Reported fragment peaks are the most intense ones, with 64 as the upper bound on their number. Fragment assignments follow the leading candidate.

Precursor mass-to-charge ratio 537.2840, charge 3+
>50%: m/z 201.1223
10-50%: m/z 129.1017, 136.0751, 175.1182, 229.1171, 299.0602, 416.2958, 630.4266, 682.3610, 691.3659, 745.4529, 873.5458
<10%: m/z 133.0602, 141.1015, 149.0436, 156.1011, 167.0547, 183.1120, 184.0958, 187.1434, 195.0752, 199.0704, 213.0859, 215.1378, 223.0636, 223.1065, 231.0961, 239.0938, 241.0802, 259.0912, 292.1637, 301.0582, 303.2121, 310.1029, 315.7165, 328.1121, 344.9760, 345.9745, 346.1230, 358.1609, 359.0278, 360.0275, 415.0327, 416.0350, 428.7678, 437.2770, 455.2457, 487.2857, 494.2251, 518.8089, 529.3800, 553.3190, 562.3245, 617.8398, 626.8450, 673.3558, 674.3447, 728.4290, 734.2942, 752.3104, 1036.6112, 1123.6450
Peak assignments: y1 +R 175.1182; y2 +K 303.2121; y3 +L 416.2958; y4 +I 529.3800; y5 +T 630.4266; y5²⁺ 315.7165; y6 +D 745.4529; y7 +K 873.5458; y7²⁺ 437.2770; y8 +Y 1036.6112; y8²⁺ 518.8089; y9 +S 1123.6450; y9²⁺ 562.3245; y10²⁺ +E 626.8450; y11²⁺ +E 691.3659; b2 +DI 229.1171; b3 +E 358.1609; y6-NH3 728.4290; y7-NH3²⁺ 428.7678; y9-H2O²⁺ 553.3190; y10-H2O²⁺ 617.8398; y11-H2O²⁺ 682.3610; a2 201.1223; internal TI-CO 187.1434; internal TI 215.1378; internal EE-CO 231.0961; internal EE-H2O 241.0802; internal EE 259.0912; internal YK 292.1637; internal EES-H2O 328.1121; internal EES 346.1230; internal SYKD 494.2251; imm Y 136.0751
Best candidate: DIEESYKDTILKR (secure, 99%)
Chemical formula: C70H116N18O25
Precursor error: -3.6 ppm
Intensity explained: 76%
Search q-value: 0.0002
Protein match: Trigger factor (tig, A0A0K2G6S9)
Protein positions: 291-303
Species: Nitrospira moscoviensis
Measured neutral mass: 1608.830 Da
Residues the ladder does not order: D1-I2

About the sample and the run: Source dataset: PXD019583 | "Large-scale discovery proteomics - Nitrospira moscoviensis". The sample analysed here came from Nitrospira moscoviensis. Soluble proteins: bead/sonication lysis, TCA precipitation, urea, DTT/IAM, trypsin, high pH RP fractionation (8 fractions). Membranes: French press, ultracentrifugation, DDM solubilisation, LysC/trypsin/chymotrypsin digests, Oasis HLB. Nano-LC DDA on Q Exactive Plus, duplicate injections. Experimental condition: run type: fraction series; strain: M-1; genome: NZ_CP011801.1; material: cells; medium: NOB mineral salts medium with nitrite; setting: membrane bioreactor, steady state; extract: soluble protein fraction, high pH reversed-phase fractionated; fraction: high pH fraction 3. Protease used: trypsin.